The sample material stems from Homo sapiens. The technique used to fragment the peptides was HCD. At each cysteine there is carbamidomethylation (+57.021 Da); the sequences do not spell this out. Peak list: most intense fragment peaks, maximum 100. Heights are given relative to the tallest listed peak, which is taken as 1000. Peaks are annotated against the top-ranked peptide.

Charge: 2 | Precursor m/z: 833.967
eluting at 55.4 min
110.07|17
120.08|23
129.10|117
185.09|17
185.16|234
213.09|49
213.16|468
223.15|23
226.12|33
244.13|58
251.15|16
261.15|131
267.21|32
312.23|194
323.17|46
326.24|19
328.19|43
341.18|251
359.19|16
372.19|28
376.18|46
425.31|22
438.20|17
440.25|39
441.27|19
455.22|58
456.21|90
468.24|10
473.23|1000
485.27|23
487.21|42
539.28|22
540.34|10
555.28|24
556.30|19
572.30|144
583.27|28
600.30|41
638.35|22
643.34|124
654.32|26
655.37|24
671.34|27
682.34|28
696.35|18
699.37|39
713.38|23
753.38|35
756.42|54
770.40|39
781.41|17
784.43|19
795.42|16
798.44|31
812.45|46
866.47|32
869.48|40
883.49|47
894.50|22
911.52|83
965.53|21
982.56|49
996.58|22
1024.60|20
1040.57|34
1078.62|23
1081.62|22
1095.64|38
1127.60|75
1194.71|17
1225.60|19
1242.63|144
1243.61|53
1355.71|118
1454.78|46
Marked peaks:
| m/z | ion |
|---|---|
| 261.15 | y2 |
| 376.18 | y3 |
| 473.23 | y4 |
| 572.30 | y5 |
| 643.34 | y6 |
| 756.42 | y7 |
| 1040.57 | y10 |
| 1127.60 | y11 |
| 1242.63 | y12 |
| 1355.71 | y13 |
| 1454.78 | y14 |
| 784.43 | y15^2 |
| 213.16 | b2 |
| 312.23 | b3 |
| 425.31 | b4 |
| 540.34 | b5 |
| 798.44 | b8 |
| 911.52 | b9 |
| 1024.60 | b10 |
| 1095.64 | b11 |
| 1194.71 | b12 |
| 244.13 | y2-NH3 |
| 455.22 | y4-H2O |
| 456.21 | y4-NH3 |
| 555.28 | y5-NH3 |
| 965.53 | y9-H2O |
| 1225.60 | y12-NH3 |
| 781.41 | b8-NH3 |
| 894.50 | b9-NH3 |
| 185.16 | a2 |
| 185.09 | internal-PD-CO |
| 213.09 | internal-PD |
| 326.24 | internal-LVL |
| 328.19 | internal-VLD |
| 341.18 | internal-PDK |
| 372.19 | internal-SGNL |
| 440.25 | internal-VPDK |
| 441.27 | internal-LVLD |
Putative peptide: VLVLDSGNLIAVPDKN
How sure: very strong
Not ruled out: none found
Molecular formula: C74H127N19O24; Explained intensity: 77%; Cleavages seen: 13 of 15; Protein: Interleukin-37 (IL37, Q9NZH6); Residues: 69-84; Species: Homo sapiens; Neutral mass: 1665.919 Da